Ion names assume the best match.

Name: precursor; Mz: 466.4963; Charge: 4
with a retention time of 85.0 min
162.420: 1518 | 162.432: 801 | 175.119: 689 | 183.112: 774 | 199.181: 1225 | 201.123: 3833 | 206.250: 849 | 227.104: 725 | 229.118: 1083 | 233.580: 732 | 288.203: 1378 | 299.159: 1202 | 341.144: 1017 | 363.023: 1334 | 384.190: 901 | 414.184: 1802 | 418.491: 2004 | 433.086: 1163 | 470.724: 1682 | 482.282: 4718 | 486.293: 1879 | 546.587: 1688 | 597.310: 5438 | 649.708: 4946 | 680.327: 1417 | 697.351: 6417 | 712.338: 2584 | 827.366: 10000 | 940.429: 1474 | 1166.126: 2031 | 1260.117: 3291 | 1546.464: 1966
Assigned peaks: {"175.119": "y1", "288.203": "y2", "482.282": "y4", "597.310": "y5", "299.159": "y5(2+)", "712.338": "y6", "827.366": "y7", "414.184": "y7(2+)", "470.724": "y8(2+)", "229.118": "b2", "697.351": "b6", "680.327": "b6-17", "201.123": "a2", "227.104": "internal-PE", "341.144": "internal-PEN"}
Assignment: DLKPENILLDDN[Deamidated]GHIR
Probability: 99%
Chemical formula: C80H131N23O28
Calculated mass: 1861.9534 Da
Mass error: +1.4 ppm
Explained intensity: 61%
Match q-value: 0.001

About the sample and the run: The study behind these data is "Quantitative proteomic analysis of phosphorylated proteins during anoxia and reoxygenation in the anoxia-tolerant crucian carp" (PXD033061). The specimen is from Carassius carassius. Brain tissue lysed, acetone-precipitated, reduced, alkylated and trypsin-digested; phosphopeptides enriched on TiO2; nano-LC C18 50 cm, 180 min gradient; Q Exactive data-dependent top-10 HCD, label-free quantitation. Experimental condition: material: brain; extract: phosphopeptides (TiO2 enrichment). Proteolytic enzyme: trypsin. Measured on Q Exactive.